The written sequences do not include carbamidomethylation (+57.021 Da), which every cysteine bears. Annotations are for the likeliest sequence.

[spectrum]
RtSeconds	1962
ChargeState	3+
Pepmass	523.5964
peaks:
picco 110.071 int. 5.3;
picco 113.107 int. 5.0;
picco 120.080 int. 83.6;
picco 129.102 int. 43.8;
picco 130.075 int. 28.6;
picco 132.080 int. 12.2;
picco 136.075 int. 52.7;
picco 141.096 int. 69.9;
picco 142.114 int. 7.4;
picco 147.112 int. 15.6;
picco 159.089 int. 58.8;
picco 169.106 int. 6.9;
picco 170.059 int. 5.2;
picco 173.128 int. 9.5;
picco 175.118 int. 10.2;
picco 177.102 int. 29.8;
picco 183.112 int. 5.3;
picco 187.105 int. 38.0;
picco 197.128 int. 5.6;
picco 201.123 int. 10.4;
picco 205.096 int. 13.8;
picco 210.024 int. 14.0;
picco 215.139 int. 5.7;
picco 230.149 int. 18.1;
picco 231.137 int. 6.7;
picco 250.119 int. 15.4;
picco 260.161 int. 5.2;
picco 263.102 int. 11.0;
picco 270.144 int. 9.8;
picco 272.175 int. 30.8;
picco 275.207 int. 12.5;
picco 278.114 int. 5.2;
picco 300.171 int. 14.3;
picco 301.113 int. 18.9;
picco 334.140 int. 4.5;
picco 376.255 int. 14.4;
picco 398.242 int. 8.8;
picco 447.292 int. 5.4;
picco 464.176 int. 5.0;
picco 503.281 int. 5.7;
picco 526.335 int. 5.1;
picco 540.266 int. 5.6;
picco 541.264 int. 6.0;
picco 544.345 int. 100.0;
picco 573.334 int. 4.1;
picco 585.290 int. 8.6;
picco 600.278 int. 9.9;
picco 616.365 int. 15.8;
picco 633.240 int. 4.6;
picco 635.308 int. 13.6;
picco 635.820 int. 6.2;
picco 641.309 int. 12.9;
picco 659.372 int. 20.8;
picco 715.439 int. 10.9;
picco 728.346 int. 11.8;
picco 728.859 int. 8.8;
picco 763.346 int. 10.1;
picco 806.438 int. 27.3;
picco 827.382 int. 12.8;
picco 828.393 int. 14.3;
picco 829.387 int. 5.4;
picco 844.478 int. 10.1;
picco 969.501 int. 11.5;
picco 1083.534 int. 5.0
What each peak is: immonium F (120.080) | y1-H2O+ (129.102) | immonium Y (136.075) | y1+ (147.112) | TK internal (230.149) | NY-CO internal (250.119) | FD internal (263.102) | PAT internal (270.144) | a2+ (272.175) | y2+ (275.207) | NY internal (278.114) | b2+ (300.171) | GEN internal (301.113) | y3+ (376.255) | PATK internal (398.242) | y4+ (447.292) | GENY internal (464.176) | y5-H2O+ (526.335) | y5+ (544.345) | b5+ (600.278) | y11++ (635.308) | y6+ (659.372) | y12++ (728.346) | b6+ (763.346) | y7+ (806.438) | y8+ (969.501) | y9+ (1083.534)
ID: LWGENYFDPATKK, probability 99%
PTMs: none | Calculated mass: 1567.7671 Da | Matched intensity: 54% | Order not shown by the fragments: G3-E4

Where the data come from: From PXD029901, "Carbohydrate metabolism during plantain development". The sample derives from Musa AAB Group. Sample conditions: material: fruit pulp; extract: phenol extraction, ammonium acetate precipitation, tryptic digest. Proteins were cut into peptides with trypsin. Data acquired on Q Exactive.